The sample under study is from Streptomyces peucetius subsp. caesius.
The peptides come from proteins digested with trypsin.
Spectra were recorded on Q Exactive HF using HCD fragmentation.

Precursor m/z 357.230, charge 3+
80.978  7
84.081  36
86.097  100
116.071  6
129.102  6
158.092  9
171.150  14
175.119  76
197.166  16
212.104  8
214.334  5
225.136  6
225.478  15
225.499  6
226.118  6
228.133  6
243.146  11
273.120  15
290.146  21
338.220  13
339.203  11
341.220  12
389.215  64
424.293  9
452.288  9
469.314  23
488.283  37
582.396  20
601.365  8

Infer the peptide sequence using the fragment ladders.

The precursor, m/z 357.230 with charge state 3+, has neutral mass 1068.668 Da.

y ladder (C-terminus first), start = water + proton (19.018):
y1 175.119: +156.101 = R
y2 290.146: +115.027 = D
y3 389.215: +99.069 = V
y4 488.283: +99.068 = V
y5 601.365: +113.082 = L/I
From the last y ion to the whole peptide (MH+): 468.31 = an unresolved gap

Start at 1.007 (a proton) and follow the b series from the N-terminus:
b2 243.146: +242.139 = a gap (could be E + L/I, or K + N, in either order)
b4 469.314: +226.168 = possibly L/I + L/I
b5 582.396: +113.082 = L/I

The steps fix <gap 242.139><gap 226.168>LVVDR, where a mass stands for residues that they leave open. I and L are not distinguished.

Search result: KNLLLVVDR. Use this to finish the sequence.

242.139 Da is KN, whose residues add up to 242.138.
226.168 Da is LL, whose residues add up to 226.168.
Peptide mass: 1068.666 Da (calculated).

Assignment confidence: high, 99%
Annotated peaks: imm. L/I 86.097 | y1 175.119 | y3 389.215 | y4 488.283 | imm. K-NH3 84.081 | b4 469.314 | y2 290.146 | b5 582.396 | y2-NH3 273.120 | b3-H2O 338.220 | int NLL 341.220 | b2 243.146 | b3-NH3 339.203 | b4-NH3 452.288 | y1-NH3 158.092 | y5 601.365 | b2-H2O 225.136 | b2-NH3 226.118 | int NL 228.133